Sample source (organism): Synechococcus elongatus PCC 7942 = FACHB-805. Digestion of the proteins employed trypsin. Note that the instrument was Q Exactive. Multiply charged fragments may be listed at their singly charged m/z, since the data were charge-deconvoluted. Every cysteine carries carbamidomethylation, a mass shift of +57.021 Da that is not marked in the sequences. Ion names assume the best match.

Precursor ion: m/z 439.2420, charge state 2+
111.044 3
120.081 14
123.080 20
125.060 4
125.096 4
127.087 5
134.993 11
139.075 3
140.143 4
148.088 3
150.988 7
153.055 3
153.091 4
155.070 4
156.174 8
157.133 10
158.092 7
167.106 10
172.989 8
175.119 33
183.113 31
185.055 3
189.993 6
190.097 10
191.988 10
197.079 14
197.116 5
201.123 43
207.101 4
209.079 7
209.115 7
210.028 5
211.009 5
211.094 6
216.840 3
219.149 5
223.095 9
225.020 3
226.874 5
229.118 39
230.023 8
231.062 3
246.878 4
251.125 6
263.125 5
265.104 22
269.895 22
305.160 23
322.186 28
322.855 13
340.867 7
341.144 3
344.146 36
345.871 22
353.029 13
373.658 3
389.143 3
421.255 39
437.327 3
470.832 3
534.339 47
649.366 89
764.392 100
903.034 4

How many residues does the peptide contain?
7 residues in total.

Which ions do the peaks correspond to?
y6 (764.392), y5 (649.366), y4 (534.339), a2 (201.123), b2 (229.118), y3 (421.255), b3 (344.146), y1 (175.119), y2 (322.186), y2-NH3 (305.160), imm(F) (120.081), y1-NH3 (158.092), int. DN(deam) (231.062)

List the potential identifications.
LDN(deam)LVFR (confidence 0.99)

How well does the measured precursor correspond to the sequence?
Calculation gives m/z 439.2425, hence an error of -1.2 ppm.

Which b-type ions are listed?
b2 and b3.